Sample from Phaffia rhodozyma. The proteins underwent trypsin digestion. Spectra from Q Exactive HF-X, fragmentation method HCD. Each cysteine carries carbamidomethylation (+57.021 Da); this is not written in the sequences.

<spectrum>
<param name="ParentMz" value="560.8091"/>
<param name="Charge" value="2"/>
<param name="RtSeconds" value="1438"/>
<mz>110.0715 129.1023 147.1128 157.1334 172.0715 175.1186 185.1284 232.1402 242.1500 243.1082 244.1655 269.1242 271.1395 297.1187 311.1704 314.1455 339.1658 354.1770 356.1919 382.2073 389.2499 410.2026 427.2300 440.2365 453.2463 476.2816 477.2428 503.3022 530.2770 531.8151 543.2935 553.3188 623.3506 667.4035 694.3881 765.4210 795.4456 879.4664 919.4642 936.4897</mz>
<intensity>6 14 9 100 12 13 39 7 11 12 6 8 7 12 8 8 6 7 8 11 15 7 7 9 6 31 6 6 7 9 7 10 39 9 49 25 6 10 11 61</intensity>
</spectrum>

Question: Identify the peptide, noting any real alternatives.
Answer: ALGNAAFSK(gg)K
Confidence: 99%

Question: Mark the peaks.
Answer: 157.1334 a_2, 936.4897 y_8, 694.3881 y_5, 185.1284 b_2, 623.3506 y_4, 476.2816 y_3, 765.4210 y_6, 389.2499 y_2, 129.1023 y_1-H2O, 243.1082 int(GNA), 172.0715 int(GN), 242.1500 b_3, 919.4642 y_8-NH3, 879.4664 y_7, 440.2365 y_7++, 147.1128 y_1, 356.1919 b_4, 314.1455 int(GNAA), 427.2300 b_5, 410.2026 b_5-NH3, 339.1658 b_4-NH3, 477.2428 int(FSK(gg))